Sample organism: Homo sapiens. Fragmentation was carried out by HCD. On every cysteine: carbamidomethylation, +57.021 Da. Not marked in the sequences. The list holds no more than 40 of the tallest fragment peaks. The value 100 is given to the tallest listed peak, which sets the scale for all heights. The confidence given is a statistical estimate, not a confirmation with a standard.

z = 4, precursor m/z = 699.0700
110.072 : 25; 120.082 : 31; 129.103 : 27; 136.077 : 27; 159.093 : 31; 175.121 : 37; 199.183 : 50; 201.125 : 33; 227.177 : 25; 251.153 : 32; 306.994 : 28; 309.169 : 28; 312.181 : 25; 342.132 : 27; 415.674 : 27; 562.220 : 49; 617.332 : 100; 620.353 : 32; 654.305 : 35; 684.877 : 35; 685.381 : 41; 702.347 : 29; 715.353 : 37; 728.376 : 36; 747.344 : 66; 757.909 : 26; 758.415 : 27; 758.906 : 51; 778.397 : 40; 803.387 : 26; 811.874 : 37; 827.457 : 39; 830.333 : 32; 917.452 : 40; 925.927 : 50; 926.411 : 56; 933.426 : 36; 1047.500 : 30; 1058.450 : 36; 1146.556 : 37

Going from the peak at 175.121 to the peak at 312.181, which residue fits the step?
The residue matching the gap of 137.060 is histidine (H), residue mass 137.059.

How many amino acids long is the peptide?
The peptide is 24 residues long.

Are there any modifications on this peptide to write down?
Reportable modification: yes; oxidation on M14.

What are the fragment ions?
175.121 [y1], 312.181 [y2], 617.332 [y5], 309.169 [y5++], 933.426 [y8], 654.305 [y11++], 747.344 [y12++], 811.874 [y13++], 925.927 [y15++], 342.132 [b3], 562.220 [b5], 830.333 [b8], 1058.450 [b10], 110.072 [imm. H], 136.077 [imm. Y], 159.093 [imm. W]

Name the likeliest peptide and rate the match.
PEDYGPNGLDIEWM[Oxidation]QVNSDPAHHR 0.99

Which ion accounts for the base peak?
That's y5 at m/z 617.332, in other words the last 5 residues (PAHHR), charge 1+.

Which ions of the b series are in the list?
b3, b5, b8 and b10.